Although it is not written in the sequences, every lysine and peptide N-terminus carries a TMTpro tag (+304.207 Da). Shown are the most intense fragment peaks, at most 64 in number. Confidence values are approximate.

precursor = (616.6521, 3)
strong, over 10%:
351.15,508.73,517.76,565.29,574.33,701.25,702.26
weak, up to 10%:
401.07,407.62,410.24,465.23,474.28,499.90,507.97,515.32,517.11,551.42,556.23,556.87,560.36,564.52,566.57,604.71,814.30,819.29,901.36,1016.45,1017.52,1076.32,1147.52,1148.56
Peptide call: LGDTQQSIPGNEER
Conf.: fairly high, 90%
Alternatives: none
Mods: only the fixed ones; Calculated monoisotopic mass: 1846.9346 Da; Intensity explained: 89%; Cleavages seen: 3 of 13; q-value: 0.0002; Organism: Homo sapiens; Precursor neutral mass: 1846.934 Da
Labelled peaks: y(6)++ (351.15) | b(6)++ (474.28) | b(7)-H2O++ (508.73) | b(7)++ (517.76) | b(8)-H2O++ (565.29) | b(8)++ (574.33) | y(6) (701.25) | y(6) iso1 (702.26) | y(7) (814.30) | y(8) (901.36) | b(7)-H2O (1016.45) | b(7)-H2O iso1 (1017.52) | b(8) (1147.52) | b(8) iso1 (1148.56)

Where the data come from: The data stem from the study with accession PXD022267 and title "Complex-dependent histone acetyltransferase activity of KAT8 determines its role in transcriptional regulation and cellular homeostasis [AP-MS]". Source organism: Homo sapiens. The study examines how the acetyltransferase KAT8 acts within the NSL and MSL complexes in human cells. For this interactome part, FLAG-tagged NSL complex members (KANSL2, KANSL3, KAT8) were immunoprecipitated from THP-1 cells and compared with parental THP-1 cells, four replicates each, multiplexed with TMTpro. Recorded for this sample: strain: THP-1; material: cells, anti-FLAG immunoprecipitate; treatment: anti-FLAG pull-down; mixed bait: parental, FLAG-KANSL2, FLAG-KANSL3, FLAG-KAT8. The peptides come from proteins digested with trypsin. The fragmentation method was CID, and the measurements were made on Orbitrap Fusion Lumos. Low-resolution MS/MS; allow 0.5 m/z on fragment masses.